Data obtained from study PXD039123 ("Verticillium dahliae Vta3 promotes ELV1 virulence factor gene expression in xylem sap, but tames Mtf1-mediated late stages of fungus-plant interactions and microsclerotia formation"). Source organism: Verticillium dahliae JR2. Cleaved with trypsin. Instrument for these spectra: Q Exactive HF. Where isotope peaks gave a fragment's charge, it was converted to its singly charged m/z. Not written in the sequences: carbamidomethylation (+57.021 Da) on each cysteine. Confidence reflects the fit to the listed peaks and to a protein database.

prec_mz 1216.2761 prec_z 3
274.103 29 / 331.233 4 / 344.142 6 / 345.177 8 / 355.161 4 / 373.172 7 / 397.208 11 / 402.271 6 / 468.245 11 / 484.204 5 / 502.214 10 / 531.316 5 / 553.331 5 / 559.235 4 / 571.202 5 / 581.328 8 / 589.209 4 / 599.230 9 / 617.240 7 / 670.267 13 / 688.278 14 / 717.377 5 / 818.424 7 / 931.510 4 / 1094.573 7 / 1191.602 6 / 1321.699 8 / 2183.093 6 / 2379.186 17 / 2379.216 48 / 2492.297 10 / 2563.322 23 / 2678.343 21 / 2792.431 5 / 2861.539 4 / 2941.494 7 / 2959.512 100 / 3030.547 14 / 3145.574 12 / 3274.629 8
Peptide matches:
1. TGDVEDAPALDALPVFNVTERDGAVYLTGEEAAIK (prob. 99%)
Modified residues: none
Formula: C160H252N40O57
Monoisotopic mass: 3645.8050 Da
Precursor error: +0.4 ppm
Cleavages seen: 18 of 34
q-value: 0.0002
Observed mass: 3645.806 Da
Order not fixed by the main ion series: T1-D3, P8-L10, P14-V15, F16-D22, G23-V25, G29-E30, A33-K35
Peak labels: 331.233 -> y3; 402.271 -> y4; 531.316 -> y5; 717.377 -> y7; 818.424 -> y8; 931.510 -> y9; 1094.573 -> y10; 1321.699 -> y13; 2183.093 -> y20; 2379.216 -> y22; 2492.297 -> y23; 2563.322 -> y24; 2678.343 -> y25; 2959.512 -> y28; 3274.629 -> y31; 274.103 -> b3; 373.172 -> b4; 502.214 -> b5; 617.240 -> b6; 688.278 -> b7; 355.161 -> b4-H2O; 484.204 -> b5-H2O; 599.230 -> b6-H2O; 670.267 -> b7-H2O; 345.177 -> a4; 344.142 -> int. DVE; 397.208 -> int. PALD; 468.245 -> int. PALDA; 581.328 -> int. PALDAL